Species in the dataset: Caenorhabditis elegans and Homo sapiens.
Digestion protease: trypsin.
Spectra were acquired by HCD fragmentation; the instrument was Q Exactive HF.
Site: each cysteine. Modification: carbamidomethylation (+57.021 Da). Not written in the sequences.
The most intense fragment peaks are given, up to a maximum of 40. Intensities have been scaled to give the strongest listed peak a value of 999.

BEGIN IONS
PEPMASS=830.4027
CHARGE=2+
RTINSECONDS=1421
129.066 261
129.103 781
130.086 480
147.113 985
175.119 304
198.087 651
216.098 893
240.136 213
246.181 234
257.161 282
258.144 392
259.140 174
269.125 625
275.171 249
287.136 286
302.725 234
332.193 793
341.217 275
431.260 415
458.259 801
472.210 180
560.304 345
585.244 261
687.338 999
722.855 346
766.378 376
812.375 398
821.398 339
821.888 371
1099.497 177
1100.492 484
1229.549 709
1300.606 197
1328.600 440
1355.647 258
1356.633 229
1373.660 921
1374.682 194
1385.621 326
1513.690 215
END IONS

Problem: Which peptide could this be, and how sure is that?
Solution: GASAPAASRSEDEVGQK
Match confidence: 99%
Alternatives: none

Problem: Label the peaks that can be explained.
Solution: y1 147.113, y2 275.171, y3 332.193, y4 431.260, y5 560.304, y13 1373.660, y13^2 687.338, y14^2 722.855, y15^2 766.378, b2 129.066, b3 216.098, b4 287.136, b12 1100.492, b13 1229.549, b14 1328.600, b15 1385.621, b16 1513.690, y1-H2O 129.103, y1-NH3 130.086, y2-H2O 257.161, y2-NH3 258.144, y13-H2O 1355.647, y13-NH3 1356.633, b3-H2O 198.087, b4-H2O 269.125, a4 259.140, a14 1300.606, parent-H2O^2 821.398, parent-NH3^2 821.888, int APA 240.136